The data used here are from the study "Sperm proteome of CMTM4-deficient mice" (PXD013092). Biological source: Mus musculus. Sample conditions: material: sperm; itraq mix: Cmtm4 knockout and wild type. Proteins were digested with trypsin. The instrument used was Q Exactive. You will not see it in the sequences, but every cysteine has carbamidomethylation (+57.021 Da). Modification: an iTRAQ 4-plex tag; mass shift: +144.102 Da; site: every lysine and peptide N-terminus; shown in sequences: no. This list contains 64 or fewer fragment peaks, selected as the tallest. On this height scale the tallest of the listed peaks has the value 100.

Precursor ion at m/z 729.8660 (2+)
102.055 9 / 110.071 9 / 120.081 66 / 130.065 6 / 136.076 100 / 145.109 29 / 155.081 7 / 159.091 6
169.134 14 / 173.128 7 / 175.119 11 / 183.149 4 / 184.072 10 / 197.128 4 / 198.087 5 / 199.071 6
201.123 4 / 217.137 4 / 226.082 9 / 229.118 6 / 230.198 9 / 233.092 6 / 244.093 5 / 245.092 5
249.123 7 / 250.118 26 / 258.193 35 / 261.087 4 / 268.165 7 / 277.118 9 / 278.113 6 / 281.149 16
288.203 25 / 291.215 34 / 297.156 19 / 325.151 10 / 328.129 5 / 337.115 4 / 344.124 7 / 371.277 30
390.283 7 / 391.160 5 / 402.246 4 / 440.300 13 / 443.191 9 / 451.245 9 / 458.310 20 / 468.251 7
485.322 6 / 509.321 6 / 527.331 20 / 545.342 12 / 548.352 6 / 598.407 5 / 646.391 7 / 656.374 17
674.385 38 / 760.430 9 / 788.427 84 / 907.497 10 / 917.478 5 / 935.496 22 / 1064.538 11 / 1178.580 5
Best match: LISSENFENYV
Reliability: firm
Modifications: only the fixed ones; Precursor mass error: +1.0 ppm; Explained intensity: 70%; Bond coverage: 9 of 10; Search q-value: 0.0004; Neutral mass: 1457.717 Da; Cleavage: one end was not made by the enzyme
Assignments:
102.055 9 <immonium E> / 110.071 9 <unknown> / 120.081 66 <immonium F> / 130.065 6 <unknown> / 136.076 100 <immonium Y> / 145.109 29 <cleaved tag> / 155.081 7 <unknown> / 159.091 6 <unknown>
169.134 14 <unknown> / 173.128 7 <internal IS-CO> / 175.119 11 <unknown> / 183.149 4 <unknown> / 184.072 10 <unknown> / 197.128 4 <unknown> / 198.087 5 <unknown> / 199.071 6 <unknown>
201.123 4 <internal IS> / 217.137 4 <unknown> / 226.082 9 <internal EN-H2O> / 229.118 6 <unknown> / 230.198 9 <a1> / 233.092 6 <unknown> / 244.093 5 <internal EN> / 245.092 5 <unknown>
249.123 7 <internal FE-CO> / 250.118 26 <internal NY-CO> / 258.193 35 <b1> / 261.087 4 <unknown> / 268.165 7 <unknown> / 277.118 9 <internal FE> / 278.113 6 <internal NY> / 281.149 16 <y2>
288.203 25 <unknown> / 291.215 34 <unknown> / 297.156 19 <unknown> / 325.151 10 <unknown> / 328.129 5 <unknown> / 337.115 4 <unknown> / 344.124 7 <unknown> / 371.277 30 <b2>
390.283 7 <unknown> / 391.160 5 <internal ENF> / 402.246 4 <unknown> / 440.300 13 <b3-H2O> / 443.191 9 <unknown> / 451.245 9 <unknown> / 458.310 20 <b3> / 468.251 7 <unknown>
485.322 6 <unknown> / 509.321 6 <unknown> / 527.331 20 <b4-H2O> / 545.342 12 <b4> / 548.352 6 <unknown> / 598.407 5 <unknown> / 646.391 7 <a5> / 656.374 17 <b5-H2O>
674.385 38 <b5> / 760.430 9 <a6> / 788.427 84 <b6> / 907.497 10 <a7> / 917.478 5 <b7-H2O> / 935.496 22 <b7> / 1064.538 11 <b8> / 1178.580 5 <b9>